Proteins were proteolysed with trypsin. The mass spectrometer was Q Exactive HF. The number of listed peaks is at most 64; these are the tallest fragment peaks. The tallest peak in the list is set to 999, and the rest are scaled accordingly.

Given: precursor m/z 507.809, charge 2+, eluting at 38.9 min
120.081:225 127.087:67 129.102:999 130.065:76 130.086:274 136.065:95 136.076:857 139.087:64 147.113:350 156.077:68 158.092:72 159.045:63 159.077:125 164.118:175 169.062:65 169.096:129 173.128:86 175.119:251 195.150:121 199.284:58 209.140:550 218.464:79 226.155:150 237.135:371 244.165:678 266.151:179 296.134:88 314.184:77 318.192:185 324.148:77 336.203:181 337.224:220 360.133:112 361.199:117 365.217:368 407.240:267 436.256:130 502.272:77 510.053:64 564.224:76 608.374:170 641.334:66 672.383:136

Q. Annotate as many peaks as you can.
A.
129.102: y1-H2O+
244.165: y2+
209.140: a2+
237.135: b2+
365.217: int(VAPP)
147.113: y1+
130.086: y1-NH3+
407.240: b4+
318.192: b3-H2O+
336.203: b3+
266.151: int(APP)
608.374: y6+
226.155: y2-H2O+
672.383: b7+

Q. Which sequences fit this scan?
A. HVVAPPAVPK, probability 0.99

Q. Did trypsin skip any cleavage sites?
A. None were missed.

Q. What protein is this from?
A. GPI anchored protein, putative (AFUA_4G09600, Q4WPK6, Aspergillus fumigatus), residues 542 to 551.

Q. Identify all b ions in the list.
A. b2, b3, b4 and b7.